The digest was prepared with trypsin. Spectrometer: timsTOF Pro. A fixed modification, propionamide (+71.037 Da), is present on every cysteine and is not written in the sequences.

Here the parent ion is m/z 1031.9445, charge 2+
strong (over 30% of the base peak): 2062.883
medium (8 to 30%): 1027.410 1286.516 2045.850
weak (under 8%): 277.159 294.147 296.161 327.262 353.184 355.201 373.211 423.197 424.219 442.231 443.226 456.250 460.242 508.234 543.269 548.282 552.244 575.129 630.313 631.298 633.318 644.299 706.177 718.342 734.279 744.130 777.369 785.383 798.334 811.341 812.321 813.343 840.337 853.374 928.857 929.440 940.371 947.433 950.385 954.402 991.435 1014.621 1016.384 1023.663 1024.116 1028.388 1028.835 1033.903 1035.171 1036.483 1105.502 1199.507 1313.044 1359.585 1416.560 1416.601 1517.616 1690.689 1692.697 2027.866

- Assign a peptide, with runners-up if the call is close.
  {"SATLSSTESTASEMQEEM[Oxidation]K": 0.99}

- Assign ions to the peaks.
  294.147 y2, 423.197 y3, 552.244 y4, 811.341 y6, 940.371 y7, 1027.410 y8, 1199.507 y10, 1286.516 y11, 1690.689 y15, 373.211 b4, 460.242 b5, 777.369 b8, 1036.483 b11, 355.201 b4-H2O, 442.231 b5-H2O, 630.313 b7-H2O, 947.433 b10-H2O, 1105.502 b12-H2O, 2062.883 prec

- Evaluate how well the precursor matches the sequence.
  The m/z should be 1031.9432 in theory, so the error is +1.3 ppm.

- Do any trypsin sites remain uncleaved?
  No, none.

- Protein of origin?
  A-kinase anchor protein 12 (AKAP12, Q02952), residues 640 to 658.

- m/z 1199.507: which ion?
  The ion at m/z 1199.507 is y10, corresponding to the last 10 residues (TASEMQEEMK), charge 1+.